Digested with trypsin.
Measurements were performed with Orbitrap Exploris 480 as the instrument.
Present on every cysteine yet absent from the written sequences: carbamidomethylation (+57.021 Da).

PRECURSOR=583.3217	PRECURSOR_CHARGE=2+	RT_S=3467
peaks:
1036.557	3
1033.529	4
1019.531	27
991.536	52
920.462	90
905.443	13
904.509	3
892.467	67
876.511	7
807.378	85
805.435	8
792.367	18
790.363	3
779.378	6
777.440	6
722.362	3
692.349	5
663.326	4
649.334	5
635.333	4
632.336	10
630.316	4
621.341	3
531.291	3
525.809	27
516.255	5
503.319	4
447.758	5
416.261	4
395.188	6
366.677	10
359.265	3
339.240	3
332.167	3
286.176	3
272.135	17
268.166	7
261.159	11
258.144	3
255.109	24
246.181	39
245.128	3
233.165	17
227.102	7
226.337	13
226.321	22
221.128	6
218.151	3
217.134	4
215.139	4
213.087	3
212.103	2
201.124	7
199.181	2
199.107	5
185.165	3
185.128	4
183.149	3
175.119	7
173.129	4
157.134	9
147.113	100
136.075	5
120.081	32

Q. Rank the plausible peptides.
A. DRPFFSGLVK (confident)

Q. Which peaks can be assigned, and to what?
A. y1 at 147.11, b8 at 920.46, b7 at 807.38, a8 at 892.47, a9 at 991.54, y2 at 246.18, imm F at 120.08, b9 at 1019.53, y9(2+) at 525.81, b2-NH3 at 255.11, b2 at 272.14, b6-H2O(2+) at 366.68, b7-H2O(2+) at 395.19, b4 at 516.26, internal PFFSGL at 649.33, y8(2+) at 447.76, b5 at 663.33, y5 at 503.32, internal PF-CO at 217.13, a5 at 635.33, internal PF at 245.13, internal SGL at 258.14, y3 at 359.27, b5(2+) at 332.17

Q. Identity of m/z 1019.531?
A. The peak at m/z 1019.531 is the ion b9, which here means the first 9 residues (DRPFFSGLV), charge 1+.

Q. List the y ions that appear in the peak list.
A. y1, y2, y3, y5, y8 and y9.

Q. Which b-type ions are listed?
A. b2, b4, b5, b7, b8 and b9.

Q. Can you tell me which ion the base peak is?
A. m/z 147.113 is due to y1, that is, the last residue (K), charge 1+.